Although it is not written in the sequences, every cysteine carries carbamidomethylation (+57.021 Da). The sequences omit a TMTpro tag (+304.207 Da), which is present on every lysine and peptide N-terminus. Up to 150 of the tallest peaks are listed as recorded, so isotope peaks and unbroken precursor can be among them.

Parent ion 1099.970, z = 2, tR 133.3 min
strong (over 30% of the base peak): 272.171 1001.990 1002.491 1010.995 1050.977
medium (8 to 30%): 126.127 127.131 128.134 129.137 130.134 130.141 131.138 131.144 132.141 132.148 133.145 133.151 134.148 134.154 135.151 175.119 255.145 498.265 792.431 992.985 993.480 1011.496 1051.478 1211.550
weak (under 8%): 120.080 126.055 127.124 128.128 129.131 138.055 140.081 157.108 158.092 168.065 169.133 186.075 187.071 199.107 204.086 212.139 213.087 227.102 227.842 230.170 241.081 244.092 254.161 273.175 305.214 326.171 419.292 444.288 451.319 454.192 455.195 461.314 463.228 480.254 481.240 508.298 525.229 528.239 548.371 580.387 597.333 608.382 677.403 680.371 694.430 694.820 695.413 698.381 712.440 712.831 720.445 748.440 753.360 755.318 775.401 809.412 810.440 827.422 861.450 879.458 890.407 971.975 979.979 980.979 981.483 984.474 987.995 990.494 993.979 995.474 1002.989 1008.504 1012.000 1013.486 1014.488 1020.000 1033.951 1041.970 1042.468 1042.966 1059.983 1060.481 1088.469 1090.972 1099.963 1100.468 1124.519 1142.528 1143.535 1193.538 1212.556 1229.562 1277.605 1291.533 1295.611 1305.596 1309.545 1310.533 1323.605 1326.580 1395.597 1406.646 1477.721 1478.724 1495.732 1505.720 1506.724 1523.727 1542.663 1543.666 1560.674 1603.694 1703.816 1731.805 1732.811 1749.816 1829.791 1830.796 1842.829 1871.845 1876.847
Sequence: RFS[Phospho]DS[Phospho]EGEETVPEPR
How sure: 98%
Modified residues: phosphorylation on S3 and phosphorylation on S5; Formula: C80[13C]7H138N22[15N]2O38P2; Taxon: Homo sapiens; Residues whose order the peaks leave open: S3-D4, G7-E8, P12-E13
Explained peaks: y2 (272.171) | p-H3PO4++ (1050.977) | p-H3PO4++ isotope (1051.478) | tag reporter (128.134) | y4 (498.265) | tag reporter (129.137) | y2-NH3 (255.145) | y1 (175.119) | tag reporter (126.127) | tag reporter (132.148) | tag reporter (135.151) | tag reporter (134.148) | tag reporter (131.144) | tag reporter (127.131) | tag reporter (131.138) | b4-H3PO4 (792.431) | tag reporter (133.151) | y11-H3PO4 (1211.550) | tag reporter (134.154) | tag reporter (130.141) | tag reporter (132.141) | tag reporter (130.134) | tag reporter (133.145) | tag reporter (128.128) | tag reporter (129.131) | y9 (1013.486) | b1 (461.314) | tag reporter (127.124) | b3-H3PO4 (677.403) | y5 (597.333) | y7 (827.422) | p++ (1099.963) | y6 (698.381) | y4-NH3 (481.240) | y1-NH3 (158.092) | y10 (1142.528) | b13-H3PO4 (1829.791) | b4 (890.407) | a2 (580.387) | y11-H3PO4 isotope (1212.556) | y12-H3PO4 (1326.580) | y2 isotope (273.175) | y2-H2O (254.161) | whole tag (305.214) | b2 (608.382) | y10-H2O (1124.519) | y9 isotope (1014.488) | p++ isotope (1100.468) | y7-H2O (809.412) | y1-H2O (157.108) | y4-H2O (480.254) | b11-H3PO4 (1603.694) | imm(F) (120.080) | y10 isotope (1143.535) | internal VPE (326.171) | b6-H3PO4 (1088.469) | y9-H2O (995.474) | b13-H3PO4 isotope (1830.796) | y6-H2O (680.371)

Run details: Source species: Homo sapiens. Sample conditions: method: TMTpro 18-plex, Orbitrap HCD MS2. Digestion of the proteins employed trypsin. The method of fragmentation was HCD.